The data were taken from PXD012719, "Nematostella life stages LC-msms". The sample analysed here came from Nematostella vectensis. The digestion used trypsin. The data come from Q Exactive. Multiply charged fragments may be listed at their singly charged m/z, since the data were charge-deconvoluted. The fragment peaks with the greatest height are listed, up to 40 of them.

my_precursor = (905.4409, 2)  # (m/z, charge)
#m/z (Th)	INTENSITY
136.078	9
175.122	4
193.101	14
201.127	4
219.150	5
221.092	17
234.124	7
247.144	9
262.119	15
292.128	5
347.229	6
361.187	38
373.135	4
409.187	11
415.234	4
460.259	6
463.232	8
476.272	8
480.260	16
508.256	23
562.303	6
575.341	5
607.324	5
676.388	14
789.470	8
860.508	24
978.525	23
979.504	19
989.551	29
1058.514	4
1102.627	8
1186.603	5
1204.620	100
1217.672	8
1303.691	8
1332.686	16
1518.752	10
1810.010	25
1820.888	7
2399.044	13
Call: GYAGEDDIEALTVESLK
Confidence: high, 99%
Formula: C78H124N18O31; Calculated mass: 1808.8680 Da; Error: -0.4 ppm; Matched intensity: 30%; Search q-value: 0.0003; From protein: JmjC domain-containing protein (NEMVEDRAFT_v1g244906, A7SFI3); Residues: 372-388; Species: Nematostella vectensis; Precursor neutral mass: 1808.867 Da; Stretches of unproven order: G1-Y2, G4-E5, S15-K17
Fragment ions:
ion	m/z
y3	347.23
y4	476.27
y5	575.34
y6	676.39
y7	789.47
y8	860.51
y9	989.55
y10	1102.63
y11	1217.67
y12	1332.69
y14	1518.75
b2	221.09
b3	292.13
internal AGED	373.14